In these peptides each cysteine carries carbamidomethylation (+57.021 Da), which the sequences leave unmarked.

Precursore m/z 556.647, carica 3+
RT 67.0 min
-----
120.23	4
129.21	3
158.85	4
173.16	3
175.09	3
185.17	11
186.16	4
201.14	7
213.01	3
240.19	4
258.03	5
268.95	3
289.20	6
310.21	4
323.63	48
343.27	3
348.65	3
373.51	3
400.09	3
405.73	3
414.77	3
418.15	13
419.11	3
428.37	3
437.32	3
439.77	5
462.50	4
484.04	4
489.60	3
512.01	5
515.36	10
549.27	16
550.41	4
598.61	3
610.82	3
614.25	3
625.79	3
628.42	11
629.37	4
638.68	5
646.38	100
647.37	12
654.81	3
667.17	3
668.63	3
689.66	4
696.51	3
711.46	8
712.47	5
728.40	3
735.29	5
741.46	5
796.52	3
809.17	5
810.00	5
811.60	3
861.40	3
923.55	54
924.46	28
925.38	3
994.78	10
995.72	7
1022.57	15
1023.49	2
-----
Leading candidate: VLLRVDLNVPMEGGR (firm, 99%)
Theoretical neutral mass: 1666.9189 Da | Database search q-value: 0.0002 | Protein's organism: Methylorubrum extorquens
Peak labels:
175.09: y(1)+
185.17: a(2)+
289.20: y(3)+
323.63: y(6)++
418.15: y(4)+
419.11: y(4)+ isotope
462.50: b(8)++
512.01: b(9)++
549.27: y(5)+
550.41: y(5)+ isotope
628.42: y(6)-H2O+
646.38: y(6)+
647.37: y(6)+ isotope
696.51: b(6)+
923.55: b(8)+
924.46: b(8)+ isotope
1022.57: b(9)+
1023.49: b(9)+ isotope

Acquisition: Sample source (organism): Methylorubrum extorquens PA1. Conditions of this sample: strain: PA1; material: bacterial cells. Digestion: trypsin. Which instrument and fragmentation? Orbitrap Fusion and HCD. MS2 resolution: low (0.5 m/z tolerance).